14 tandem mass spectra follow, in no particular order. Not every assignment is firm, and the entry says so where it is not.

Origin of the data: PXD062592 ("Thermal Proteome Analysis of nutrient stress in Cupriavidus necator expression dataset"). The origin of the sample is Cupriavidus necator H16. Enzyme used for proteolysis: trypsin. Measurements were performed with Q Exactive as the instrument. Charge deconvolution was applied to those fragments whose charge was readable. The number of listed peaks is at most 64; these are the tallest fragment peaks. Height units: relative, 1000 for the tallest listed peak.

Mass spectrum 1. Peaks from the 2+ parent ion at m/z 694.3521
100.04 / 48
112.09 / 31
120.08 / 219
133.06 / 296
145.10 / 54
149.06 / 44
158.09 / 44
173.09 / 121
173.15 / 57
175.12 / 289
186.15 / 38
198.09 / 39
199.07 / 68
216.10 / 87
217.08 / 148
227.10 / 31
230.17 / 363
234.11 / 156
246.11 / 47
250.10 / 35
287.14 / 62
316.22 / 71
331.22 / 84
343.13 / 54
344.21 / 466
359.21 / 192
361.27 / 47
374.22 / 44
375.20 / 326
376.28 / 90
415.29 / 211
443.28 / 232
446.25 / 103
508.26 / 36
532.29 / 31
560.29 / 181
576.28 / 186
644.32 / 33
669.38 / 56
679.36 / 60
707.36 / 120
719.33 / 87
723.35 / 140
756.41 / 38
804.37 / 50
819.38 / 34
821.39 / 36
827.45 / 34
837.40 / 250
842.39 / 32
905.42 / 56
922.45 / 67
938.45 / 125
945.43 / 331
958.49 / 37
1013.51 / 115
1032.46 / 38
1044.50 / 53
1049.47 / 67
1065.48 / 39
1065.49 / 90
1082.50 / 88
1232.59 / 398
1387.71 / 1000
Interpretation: [TMT6plex]-NVPESAADAER (99%)
Mods: a TMT 6/10/11-plex tag on the N-terminus
Ion assignments: [(1387.71, "prec"), (344.21, "b1"), (230.17, "whole tag"), (945.43, "y9"), (375.20, "y3"), (175.12, "y1"), (443.28, "b2"), (415.29, "a2"), (1013.51, "b8"), (719.33, "y7"), (316.22, "a1"), (287.14, "y2-NH3"), (669.38, "b4"), (1044.50, "y10"), (158.09, "y1-NH3"), (756.41, "b5"), (827.45, "b6"), (112.09, "imm(R-NH3)")]

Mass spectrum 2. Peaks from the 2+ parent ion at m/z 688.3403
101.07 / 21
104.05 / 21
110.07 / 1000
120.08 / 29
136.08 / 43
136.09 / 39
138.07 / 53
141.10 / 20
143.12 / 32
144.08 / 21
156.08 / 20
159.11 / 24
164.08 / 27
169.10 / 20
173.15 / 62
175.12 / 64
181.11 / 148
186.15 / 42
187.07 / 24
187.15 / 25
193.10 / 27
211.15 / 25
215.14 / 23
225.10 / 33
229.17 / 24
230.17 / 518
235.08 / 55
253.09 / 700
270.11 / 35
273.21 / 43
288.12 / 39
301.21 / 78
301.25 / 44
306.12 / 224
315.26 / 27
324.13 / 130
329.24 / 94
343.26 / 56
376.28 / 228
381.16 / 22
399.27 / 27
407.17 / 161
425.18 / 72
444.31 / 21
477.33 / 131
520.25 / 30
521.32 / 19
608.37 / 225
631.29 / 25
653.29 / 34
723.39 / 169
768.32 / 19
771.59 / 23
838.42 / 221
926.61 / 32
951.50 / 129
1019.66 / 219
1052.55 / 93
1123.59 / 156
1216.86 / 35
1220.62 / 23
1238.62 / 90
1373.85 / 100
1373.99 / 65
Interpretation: HDATIDDMTK[TMT6plex] (99%)
Mods: a TMT 6/10/11-plex tag on K10
Ion assignments: [(110.07, "imm(H)"), (253.09, "b2"), (230.17, "whole tag"), (376.28, "y1"), (608.37, "y3"), (306.12, "b3-H2O"), (838.42, "y5"), (723.39, "y4"), (407.17, "b4-H2O"), (1123.59, "y8"), (477.33, "y2"), (324.13, "b3"), (951.50, "y6"), (1052.55, "y7"), (1238.62, "y9"), (425.18, "b4"), (235.08, "b2-H2O"), (288.12, "internal DAT"), (270.11, "internal DAT-H2O"), (653.29, "b6"), (225.10, "a2"), (520.25, "b5-H2O"), (187.15, "internal TI-CO"), (187.07, "internal DA"), (1220.62, "y9-H2O"), (215.14, "internal TI"), (104.05, "imm(M)"), (768.32, "b7")]

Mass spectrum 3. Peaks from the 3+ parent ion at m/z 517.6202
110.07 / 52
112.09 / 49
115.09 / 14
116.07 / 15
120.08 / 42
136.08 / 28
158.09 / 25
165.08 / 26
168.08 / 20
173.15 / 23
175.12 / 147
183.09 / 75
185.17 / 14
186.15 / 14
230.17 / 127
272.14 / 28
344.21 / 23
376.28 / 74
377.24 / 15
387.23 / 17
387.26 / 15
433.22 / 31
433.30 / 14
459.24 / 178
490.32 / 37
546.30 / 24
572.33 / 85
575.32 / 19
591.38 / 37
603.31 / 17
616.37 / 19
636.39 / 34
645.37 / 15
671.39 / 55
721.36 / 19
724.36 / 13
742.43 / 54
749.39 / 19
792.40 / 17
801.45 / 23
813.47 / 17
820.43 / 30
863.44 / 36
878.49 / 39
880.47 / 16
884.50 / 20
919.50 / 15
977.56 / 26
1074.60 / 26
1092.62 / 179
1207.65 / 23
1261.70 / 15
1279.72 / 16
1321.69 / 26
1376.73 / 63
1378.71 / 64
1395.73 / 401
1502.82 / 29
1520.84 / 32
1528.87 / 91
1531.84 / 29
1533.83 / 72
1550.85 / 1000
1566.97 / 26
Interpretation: none found

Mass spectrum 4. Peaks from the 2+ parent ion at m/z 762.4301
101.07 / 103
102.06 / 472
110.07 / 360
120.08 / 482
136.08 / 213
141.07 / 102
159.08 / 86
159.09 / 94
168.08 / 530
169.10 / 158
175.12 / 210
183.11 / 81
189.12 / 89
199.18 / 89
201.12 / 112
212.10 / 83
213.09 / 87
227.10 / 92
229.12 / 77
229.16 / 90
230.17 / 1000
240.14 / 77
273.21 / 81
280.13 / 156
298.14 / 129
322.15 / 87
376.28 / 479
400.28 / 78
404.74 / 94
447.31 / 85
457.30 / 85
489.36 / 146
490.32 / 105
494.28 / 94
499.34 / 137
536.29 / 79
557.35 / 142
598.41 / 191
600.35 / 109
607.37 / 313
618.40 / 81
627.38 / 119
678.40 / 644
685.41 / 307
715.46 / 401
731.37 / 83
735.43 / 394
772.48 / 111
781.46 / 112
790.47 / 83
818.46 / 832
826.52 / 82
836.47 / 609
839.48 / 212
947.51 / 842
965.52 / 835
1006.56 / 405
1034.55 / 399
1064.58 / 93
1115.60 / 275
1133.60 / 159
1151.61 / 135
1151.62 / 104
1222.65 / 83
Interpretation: [TMT6plex]-YTLAGTEVSALLG (99%)
Mods: a TMT 6/10/11-plex tag on the N-terminus
Ion assignments: [(230.17, "whole tag"), (947.51, "b7-H2O"), (965.52, "b7"), (818.46, "b6-H2O"), (678.40, "b4"), (836.47, "b6"), (102.06, "imm(E)"), (735.43, "b5"), (607.37, "b3"), (136.08, "imm(Y)"), (1133.60, "b9-H2O"), (1151.62, "b9"), (494.28, "b2"), (1064.58, "b8"), (189.12, "y2"), (1222.65, "b10")]

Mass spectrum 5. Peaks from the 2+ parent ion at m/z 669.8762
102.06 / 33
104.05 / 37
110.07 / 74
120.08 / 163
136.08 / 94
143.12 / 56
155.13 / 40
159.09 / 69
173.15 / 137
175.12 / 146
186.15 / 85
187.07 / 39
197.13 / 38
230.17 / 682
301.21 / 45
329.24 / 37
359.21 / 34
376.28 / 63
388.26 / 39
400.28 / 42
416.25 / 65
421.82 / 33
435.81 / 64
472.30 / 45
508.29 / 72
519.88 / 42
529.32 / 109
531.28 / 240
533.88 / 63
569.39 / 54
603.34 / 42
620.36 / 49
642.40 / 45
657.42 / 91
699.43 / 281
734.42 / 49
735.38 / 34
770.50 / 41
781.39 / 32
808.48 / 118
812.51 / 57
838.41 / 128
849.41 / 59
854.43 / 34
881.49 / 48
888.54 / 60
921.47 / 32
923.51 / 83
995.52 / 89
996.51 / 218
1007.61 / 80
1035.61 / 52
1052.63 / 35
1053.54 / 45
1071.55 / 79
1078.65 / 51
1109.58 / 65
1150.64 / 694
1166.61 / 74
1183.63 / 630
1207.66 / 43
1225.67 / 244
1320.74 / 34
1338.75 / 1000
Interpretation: [TMT6plex]-WDK[TMT6plex]FDGL (98%)
Mods: a TMT 6/10/11-plex tag on the N-terminus and a TMT 6/10/11-plex tag on K3
Ion assignments: [(1338.75, "prec"), (1150.64, "b5"), (230.17, "whole tag"), (531.28, "b2"), (120.08, "imm(F)"), (808.48, "y5"), (923.51, "y6"), (1007.61, "a4"), (159.09, "imm(W)"), (416.25, "b1"), (888.54, "b3"), (1035.61, "b4"), (620.36, "internal DK[TMT6plex]F"), (1207.66, "b6"), (388.26, "a1")]

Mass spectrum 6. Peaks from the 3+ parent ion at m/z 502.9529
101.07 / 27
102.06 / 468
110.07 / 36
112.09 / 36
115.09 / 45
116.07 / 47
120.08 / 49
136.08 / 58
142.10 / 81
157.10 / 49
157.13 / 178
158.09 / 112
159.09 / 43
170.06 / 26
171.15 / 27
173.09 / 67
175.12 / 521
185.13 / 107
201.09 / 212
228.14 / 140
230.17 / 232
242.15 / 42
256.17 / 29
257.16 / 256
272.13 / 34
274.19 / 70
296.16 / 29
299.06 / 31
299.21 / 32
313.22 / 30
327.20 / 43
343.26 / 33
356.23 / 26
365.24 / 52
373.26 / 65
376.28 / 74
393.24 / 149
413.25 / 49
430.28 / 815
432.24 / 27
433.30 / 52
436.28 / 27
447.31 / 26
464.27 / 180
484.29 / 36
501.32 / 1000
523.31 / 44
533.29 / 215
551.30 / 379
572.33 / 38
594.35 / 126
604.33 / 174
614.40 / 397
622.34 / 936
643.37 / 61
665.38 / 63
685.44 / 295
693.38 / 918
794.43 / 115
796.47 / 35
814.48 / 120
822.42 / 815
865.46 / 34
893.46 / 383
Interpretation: [TMT6plex]-YASAAEALAGVVR (99%)
Mods: a TMT 6/10/11-plex tag on the N-terminus
Ion assignments: [(501.32, "y5"), (622.34, "b4"), (693.38, "b5"), (822.42, "b6"), (430.28, "y4"), (175.12, "y1"), (102.06, "imm(E)"), (614.40, "y6"), (893.46, "b7"), (551.30, "b3"), (685.44, "y7"), (257.16, "y2-NH3"), (230.17, "whole tag"), (533.29, "b3-H2O"), (201.09, "internal AE"), (464.27, "b2"), (157.13, "internal AL-CO"), (604.33, "b4-H2O"), (393.24, "b1"), (228.14, "internal AGV"), (594.35, "a4"), (814.48, "y8"), (794.43, "a6"), (158.09, "y1-NH3"), (185.13, "internal AL"), (274.19, "y2"), (173.09, "internal AE-CO"), (373.26, "y3"), (665.38, "a5"), (136.08, "imm(Y)"), (365.24, "a1"), (157.10, "internal GV"), (413.25, "y4-NH3"), (523.31, "a3"), (327.20, "internal AGVV"), (242.15, "internal LAG"), (484.29, "y5-NH3"), (112.09, "imm(R-NH3)"), (796.47, "y8-H2O"), (272.13, "internal AAE"), (865.46, "a7"), (256.17, "internal ALA"), (436.28, "a2"), (356.23, "y3-NH3")]

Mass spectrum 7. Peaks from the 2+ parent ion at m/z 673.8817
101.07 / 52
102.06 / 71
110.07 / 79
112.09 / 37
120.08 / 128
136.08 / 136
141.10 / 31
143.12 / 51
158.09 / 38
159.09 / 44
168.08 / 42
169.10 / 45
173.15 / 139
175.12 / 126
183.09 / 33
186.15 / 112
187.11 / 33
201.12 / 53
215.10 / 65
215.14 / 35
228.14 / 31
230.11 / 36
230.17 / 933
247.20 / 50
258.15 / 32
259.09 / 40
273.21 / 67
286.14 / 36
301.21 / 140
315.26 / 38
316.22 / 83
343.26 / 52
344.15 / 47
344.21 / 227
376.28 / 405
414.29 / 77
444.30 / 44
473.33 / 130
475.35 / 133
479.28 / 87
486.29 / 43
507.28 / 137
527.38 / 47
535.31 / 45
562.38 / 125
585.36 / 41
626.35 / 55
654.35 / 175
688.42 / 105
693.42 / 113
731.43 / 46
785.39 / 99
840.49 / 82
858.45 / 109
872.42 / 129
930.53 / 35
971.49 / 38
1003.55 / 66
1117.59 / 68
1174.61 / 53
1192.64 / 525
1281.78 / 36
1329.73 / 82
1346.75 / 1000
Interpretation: [TMT6plex]-NYFMSVK[TMT6plex] (99%)
Mods: a TMT 6/10/11-plex tag on the N-terminus and a TMT 6/10/11-plex tag on K7
Ion assignments: [(1346.75, "prec"), (230.17, "whole tag"), (376.28, "y1"), (344.21, "b1"), (654.35, "b3"), (507.28, "b2"), (136.08, "imm(Y)"), (475.35, "y2"), (872.42, "b5"), (120.08, "imm(F)"), (562.38, "y3"), (693.42, "y4"), (785.39, "b4"), (479.28, "a2"), (316.22, "a1"), (840.49, "y5"), (1003.55, "y6"), (626.35, "a3"), (971.49, "b6")]

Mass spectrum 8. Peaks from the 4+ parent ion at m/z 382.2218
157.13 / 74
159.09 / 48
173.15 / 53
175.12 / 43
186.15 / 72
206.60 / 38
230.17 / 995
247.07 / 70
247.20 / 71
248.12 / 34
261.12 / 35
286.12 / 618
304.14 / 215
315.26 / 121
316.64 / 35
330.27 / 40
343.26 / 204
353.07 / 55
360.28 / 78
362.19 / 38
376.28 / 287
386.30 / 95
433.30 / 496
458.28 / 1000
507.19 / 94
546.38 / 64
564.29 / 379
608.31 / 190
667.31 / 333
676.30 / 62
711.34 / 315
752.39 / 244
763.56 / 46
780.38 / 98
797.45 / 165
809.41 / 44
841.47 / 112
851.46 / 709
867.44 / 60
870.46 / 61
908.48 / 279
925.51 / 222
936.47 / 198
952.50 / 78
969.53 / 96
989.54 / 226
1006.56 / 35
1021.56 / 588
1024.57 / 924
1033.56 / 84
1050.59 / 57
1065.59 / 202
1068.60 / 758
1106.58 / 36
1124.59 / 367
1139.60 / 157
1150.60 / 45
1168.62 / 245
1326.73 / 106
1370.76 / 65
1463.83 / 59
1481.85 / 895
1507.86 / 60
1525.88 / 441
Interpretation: no confident match

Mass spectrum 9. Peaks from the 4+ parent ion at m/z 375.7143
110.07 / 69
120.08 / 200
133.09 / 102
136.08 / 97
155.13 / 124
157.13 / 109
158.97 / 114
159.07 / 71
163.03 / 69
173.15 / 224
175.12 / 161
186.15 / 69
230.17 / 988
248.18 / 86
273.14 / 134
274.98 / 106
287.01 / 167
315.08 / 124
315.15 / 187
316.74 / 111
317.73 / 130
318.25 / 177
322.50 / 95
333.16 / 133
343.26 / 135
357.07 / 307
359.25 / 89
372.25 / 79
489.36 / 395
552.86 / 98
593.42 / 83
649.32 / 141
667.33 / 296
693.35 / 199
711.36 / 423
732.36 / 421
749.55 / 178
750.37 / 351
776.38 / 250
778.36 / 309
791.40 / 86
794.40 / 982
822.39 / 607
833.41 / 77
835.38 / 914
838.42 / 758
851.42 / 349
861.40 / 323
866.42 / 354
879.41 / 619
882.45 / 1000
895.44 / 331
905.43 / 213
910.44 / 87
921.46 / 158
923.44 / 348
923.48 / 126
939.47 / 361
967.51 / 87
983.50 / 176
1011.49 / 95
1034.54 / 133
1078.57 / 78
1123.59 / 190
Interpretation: no confident match

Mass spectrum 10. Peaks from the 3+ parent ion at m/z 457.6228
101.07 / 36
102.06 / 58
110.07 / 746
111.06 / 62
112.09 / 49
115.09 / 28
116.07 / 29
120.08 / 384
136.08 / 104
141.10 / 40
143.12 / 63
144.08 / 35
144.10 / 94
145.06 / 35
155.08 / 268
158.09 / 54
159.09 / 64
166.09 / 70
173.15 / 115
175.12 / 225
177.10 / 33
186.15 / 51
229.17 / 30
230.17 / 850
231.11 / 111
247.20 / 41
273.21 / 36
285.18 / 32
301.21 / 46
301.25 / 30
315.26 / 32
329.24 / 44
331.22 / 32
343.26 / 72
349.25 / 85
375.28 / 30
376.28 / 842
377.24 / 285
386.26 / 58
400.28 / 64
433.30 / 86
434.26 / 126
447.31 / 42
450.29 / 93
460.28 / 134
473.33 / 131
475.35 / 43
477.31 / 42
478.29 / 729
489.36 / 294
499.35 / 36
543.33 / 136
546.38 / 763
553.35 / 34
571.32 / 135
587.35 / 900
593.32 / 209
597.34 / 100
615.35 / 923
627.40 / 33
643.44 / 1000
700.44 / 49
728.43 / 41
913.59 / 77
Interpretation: [TMT6plex]-FTHIPGLK[TMT6plex] (99%)
Mods: a TMT 6/10/11-plex tag on the N-terminus and a TMT 6/10/11-plex tag on K8
Ion assignments: [(643.44, "y4"), (615.35, "b3"), (587.35, "a3"), (230.17, "whole tag"), (376.28, "y1"), (546.38, "y3"), (110.07, "imm(H)"), (478.29, "b2"), (120.08, "imm(F)"), (489.36, "y2"), (377.24, "b1"), (155.08, "internal PG"), (460.28, "b2-H2O"), (597.34, "b3-H2O"), (450.29, "a2"), (349.25, "a1"), (700.44, "a4"), (728.43, "b4")]

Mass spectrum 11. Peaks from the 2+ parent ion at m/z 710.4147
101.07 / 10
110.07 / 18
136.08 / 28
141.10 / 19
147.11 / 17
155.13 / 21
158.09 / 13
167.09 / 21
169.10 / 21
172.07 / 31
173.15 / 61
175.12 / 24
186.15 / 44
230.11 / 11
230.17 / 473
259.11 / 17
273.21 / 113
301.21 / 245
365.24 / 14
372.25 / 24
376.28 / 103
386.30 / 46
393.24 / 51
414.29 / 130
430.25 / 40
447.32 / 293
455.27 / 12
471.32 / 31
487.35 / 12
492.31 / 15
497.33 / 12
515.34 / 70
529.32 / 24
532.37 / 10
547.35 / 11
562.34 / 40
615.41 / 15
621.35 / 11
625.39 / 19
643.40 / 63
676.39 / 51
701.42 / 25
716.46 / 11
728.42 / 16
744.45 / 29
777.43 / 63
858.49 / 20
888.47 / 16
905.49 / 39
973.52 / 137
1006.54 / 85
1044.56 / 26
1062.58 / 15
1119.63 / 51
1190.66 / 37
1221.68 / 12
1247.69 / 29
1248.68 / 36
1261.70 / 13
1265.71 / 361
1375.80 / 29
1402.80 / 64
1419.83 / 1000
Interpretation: [TMT6plex]-ALTQTNDAK[TMT6plex] (99%)
Mods: a TMT 6/10/11-plex tag on the N-terminus and a TMT 6/10/11-plex tag on K9
Ion assignments: [(1419.83, "prec"), (230.17, "whole tag"), (447.32, "y2"), (301.21, "b1"), (973.52, "b7"), (414.29, "b2"), (273.21, "a1"), (376.28, "y1"), (1006.54, "y7"), (515.34, "b3"), (643.40, "b4"), (777.43, "y5"), (1119.63, "y8"), (676.39, "y4"), (386.30, "a2"), (562.34, "y3"), (905.49, "y6"), (744.45, "b5"), (1044.56, "b8"), (701.42, "prec-H2O++"), (858.49, "b6"), (625.39, "b4-H2O"), (888.47, "y6-NH3"), (615.41, "a4"), (497.33, "b3-H2O"), (487.35, "a3"), (716.46, "a5"), (101.07, "imm(Q)")]

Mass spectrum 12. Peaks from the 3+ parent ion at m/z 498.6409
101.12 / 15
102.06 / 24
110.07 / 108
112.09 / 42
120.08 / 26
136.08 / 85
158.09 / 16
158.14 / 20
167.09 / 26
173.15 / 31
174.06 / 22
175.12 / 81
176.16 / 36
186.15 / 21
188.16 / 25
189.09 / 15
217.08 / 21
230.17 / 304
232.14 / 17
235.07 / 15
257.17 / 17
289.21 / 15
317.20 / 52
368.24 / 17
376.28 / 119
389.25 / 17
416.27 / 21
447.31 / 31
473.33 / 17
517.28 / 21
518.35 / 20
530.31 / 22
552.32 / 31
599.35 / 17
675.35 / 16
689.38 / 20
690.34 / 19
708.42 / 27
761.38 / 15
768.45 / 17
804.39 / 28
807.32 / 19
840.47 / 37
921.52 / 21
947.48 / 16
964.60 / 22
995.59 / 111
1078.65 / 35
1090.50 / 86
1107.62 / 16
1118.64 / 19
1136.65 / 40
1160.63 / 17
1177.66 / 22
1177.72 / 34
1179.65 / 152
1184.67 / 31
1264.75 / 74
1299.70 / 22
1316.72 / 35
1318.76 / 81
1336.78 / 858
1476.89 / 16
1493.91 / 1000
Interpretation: [TMT6plex]-SVNC[Carbamidomethyl]AK[TMT6plex]K[TMT6plex] (90%)
Mods: a TMT 6/10/11-plex tag on the N-terminus, carbamidomethylation on C4, a TMT 6/10/11-plex tag on K6 and a TMT 6/10/11-plex tag on K7
Ion assignments: [(1493.91, "prec"), (230.17, "whole tag"), (376.28, "y1"), (317.20, "b1"), (1078.65, "y5"), (1177.72, "y6"), (964.60, "y4"), (530.31, "b3"), (416.27, "b2"), (1118.64, "b6"), (761.38, "b5"), (289.21, "a1")]

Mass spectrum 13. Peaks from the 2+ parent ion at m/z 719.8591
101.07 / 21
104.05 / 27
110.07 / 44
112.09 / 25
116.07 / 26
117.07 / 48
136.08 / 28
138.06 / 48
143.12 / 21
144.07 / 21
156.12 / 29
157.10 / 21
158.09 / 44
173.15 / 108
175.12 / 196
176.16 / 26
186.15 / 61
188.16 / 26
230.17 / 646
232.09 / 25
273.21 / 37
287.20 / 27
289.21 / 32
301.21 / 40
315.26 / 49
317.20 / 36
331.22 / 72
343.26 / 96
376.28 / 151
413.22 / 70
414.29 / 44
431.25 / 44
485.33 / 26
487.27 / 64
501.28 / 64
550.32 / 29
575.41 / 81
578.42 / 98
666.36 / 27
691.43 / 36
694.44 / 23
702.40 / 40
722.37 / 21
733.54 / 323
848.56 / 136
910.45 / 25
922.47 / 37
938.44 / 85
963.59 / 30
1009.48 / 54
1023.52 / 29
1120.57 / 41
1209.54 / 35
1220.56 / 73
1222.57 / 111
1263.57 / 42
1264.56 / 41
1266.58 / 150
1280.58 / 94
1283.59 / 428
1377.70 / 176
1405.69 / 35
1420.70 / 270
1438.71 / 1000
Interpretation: [TMT6plex]-SNFGSSEAPSAR (80%)
Ion assignments: [(1438.71, "prec"), (230.17, "whole tag"), (175.12, "y1"), (938.44, "b7"), (413.22, "y4-NH3"), (501.28, "y5"), (1009.48, "b8"), (431.25, "b2"), (158.09, "y1-NH3"), (317.20, "b1"), (289.21, "a1"), (550.32, "a3"), (910.45, "a7"), (112.09, "imm(R-NH3)"), (722.37, "b5")]

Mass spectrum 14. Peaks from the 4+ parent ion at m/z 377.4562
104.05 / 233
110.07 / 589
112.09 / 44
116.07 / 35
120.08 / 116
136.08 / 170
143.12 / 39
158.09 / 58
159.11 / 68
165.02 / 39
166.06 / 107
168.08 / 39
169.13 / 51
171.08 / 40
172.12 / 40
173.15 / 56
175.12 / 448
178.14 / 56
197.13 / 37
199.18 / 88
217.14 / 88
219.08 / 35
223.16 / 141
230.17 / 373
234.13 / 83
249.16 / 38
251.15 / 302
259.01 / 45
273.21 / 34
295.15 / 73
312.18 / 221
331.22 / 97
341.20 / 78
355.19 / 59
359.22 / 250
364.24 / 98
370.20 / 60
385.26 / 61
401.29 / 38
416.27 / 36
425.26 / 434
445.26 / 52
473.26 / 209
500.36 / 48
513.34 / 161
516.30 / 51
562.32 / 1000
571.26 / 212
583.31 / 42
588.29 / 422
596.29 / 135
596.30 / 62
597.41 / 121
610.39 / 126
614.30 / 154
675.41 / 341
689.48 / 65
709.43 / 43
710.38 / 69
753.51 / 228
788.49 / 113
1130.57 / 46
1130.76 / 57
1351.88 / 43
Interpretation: [TMT6plex]-Q[Deamidated]NDMILHLHR (95%)
Mods: a TMT 6/10/11-plex tag on the N-terminus and deamidation on Q1
Ion assignments: [(562.32, "y4"), (110.07, "imm(H)"), (175.12, "y1"), (425.26, "y3"), (588.29, "b3"), (230.17, "whole tag"), (675.41, "y5"), (251.15, "internal LH"), (359.22, "b1"), (104.05, "imm(M)"), (312.18, "y2"), (571.26, "b3-NH3"), (473.26, "b2"), (223.16, "internal LH-CO"), (788.49, "y6"), (364.24, "internal ILH"), (331.22, "a1"), (295.15, "y2-NH3"), (158.09, "y1-NH3"), (445.26, "a2"), (112.09, "imm(R-NH3)")]